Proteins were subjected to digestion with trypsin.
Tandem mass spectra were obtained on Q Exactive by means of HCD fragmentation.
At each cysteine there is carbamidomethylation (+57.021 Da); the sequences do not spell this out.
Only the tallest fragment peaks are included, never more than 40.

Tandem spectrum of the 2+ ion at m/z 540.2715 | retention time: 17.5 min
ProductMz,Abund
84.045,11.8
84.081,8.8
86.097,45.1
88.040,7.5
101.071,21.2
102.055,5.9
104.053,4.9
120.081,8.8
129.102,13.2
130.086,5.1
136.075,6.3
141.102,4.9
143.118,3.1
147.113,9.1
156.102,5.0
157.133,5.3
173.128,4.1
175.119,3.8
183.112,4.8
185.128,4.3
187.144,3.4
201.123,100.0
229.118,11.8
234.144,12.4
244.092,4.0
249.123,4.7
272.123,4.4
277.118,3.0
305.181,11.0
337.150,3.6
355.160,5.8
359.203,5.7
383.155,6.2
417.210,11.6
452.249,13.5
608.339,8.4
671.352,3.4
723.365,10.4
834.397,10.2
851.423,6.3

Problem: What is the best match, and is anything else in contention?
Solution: DIQDGVFASK
Confidence: 0.99

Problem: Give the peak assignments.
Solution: Imm-Q-NH3 = 84.05, Imm-K-NH3 = 84.08, Imm-L/I = 86.10, a1 = 88.04, Imm-Q = 101.07, Imm-F = 120.08, y1-H2O = 129.10, y1-NH3 = 130.09, y1 = 147.11, a2 = 201.12, b2 = 229.12, y2 = 234.14, QD internal = 244.09, DGV internal = 272.12, y3 = 305.18, y8-H2O^2 = 417.21, y4 = 452.25, y6 = 608.34, y7 = 723.37, y8-NH3 = 834.40, y8 = 851.42